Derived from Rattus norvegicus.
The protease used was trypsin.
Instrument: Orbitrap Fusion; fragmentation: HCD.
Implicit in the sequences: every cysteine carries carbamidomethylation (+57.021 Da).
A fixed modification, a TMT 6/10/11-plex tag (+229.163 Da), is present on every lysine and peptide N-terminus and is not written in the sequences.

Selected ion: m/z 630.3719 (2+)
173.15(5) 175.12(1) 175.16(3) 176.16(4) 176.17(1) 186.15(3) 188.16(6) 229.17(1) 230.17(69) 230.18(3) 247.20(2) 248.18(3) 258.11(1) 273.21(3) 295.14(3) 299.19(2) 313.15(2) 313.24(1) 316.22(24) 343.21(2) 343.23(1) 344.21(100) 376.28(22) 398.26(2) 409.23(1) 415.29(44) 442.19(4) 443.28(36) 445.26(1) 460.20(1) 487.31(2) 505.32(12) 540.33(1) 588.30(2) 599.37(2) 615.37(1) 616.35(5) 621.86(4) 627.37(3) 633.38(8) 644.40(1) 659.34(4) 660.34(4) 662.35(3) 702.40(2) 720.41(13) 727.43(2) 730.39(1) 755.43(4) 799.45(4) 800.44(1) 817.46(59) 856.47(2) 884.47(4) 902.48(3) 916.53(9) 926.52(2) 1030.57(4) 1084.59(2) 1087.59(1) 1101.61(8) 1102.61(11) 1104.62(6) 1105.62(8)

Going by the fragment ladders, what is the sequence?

Precursor record: m/z 630.3719 | charge 2+ | neutral mass 1258.729 Da.

The y ladder begins at 19.018 (water plus a proton) and is read from the C-terminus:
y1 376.28: +357.26 = K(+229.16)
y2 505.32: +129.04 = E
y3 633.38: +128.06 = Q
y4 720.41: +87.03 = S
y5 817.46: +97.05 = P
y6 916.53: +99.07 = V
Delta (MH+ - last y): 343.21 = N with the terminal +229.16

b-ion ladder, read starting at the N-terminus, from a single proton (1.007):
b1 344.21: +343.20 = N with the terminal +229.16
b2 443.28: +99.07 = V
b3 540.33: +97.05 = P
b4 627.37: +87.04 = S
b5 755.43: +128.06 = Q
b6 884.47: +129.04 = E
Interval from the last b ion to the full peptide (MH+ less H2O): 357.26 = K(+229.16)

Peptide: NVPSQEK | calculated mass: 1258.729 Da.

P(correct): 0.99
Fragment annotation: 344.21 = b(1)+ | 230.17 = cleaved tag | 817.46 = y(5)+ | 415.29 = a(2)+ | 443.28 = b(2)+ | 316.22 = a(1)+ | 376.28 = y(1)+ | 720.41 = y(4)+ | 505.32 = y(2)+ | 916.53 = y(6)+ | 633.38 = y(3)+ | 616.35 = y(3)-NH3+ | 799.45 = y(5)-H2O+ | 442.19 = int(PSQE) | 884.47 = b(6)+ | 755.43 = b(5)+ | 621.86 = prec-NH3++ | 295.14 = int(PSQ-H2O) | 627.37 = b(4)+ | 313.15 = int(PSQ) | 727.43 = a(5)+ | 599.37 = a(4)+ | 702.40 = y(4)-H2O+ | 856.47 = a(6)+ | 487.31 = y(2)-H2O+ | 258.11 = int(QE) | 409.23 = y(5)++ | 615.37 = y(3)-H2O+ | 800.44 = y(5)-NH3+ | 540.33 = b(3)+